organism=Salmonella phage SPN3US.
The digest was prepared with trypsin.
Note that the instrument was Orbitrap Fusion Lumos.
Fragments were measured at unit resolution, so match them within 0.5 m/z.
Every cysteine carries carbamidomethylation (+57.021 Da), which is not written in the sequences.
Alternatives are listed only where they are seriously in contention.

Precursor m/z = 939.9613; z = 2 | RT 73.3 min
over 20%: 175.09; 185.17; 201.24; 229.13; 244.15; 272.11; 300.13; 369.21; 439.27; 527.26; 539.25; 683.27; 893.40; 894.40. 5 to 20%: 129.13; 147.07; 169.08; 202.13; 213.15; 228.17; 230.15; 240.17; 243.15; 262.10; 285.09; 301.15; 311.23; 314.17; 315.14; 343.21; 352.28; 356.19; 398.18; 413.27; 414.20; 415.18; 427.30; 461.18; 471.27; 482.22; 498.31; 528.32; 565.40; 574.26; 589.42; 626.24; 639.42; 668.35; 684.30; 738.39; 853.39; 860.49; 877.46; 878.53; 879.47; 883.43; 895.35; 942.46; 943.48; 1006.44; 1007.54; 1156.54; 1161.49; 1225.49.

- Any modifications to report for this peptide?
  Yes, the following: oxidation on M8.

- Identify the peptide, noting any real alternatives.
  DLALNQAM(ox)IPLGSCTMK, very high, 99%

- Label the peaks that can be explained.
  [(129.13, "y1-H2O"), (147.07, "y1"), (201.24, "a2"), (229.13, "b2"), (272.11, "a3"), (300.13, "b3"), (413.27, "b4"), (527.26, "b5"), (539.25, "y4"), (626.24, "y5"), (683.27, "y6"), (684.30, "y6 iso1"), (893.40, "y8"), (1006.44, "y9")]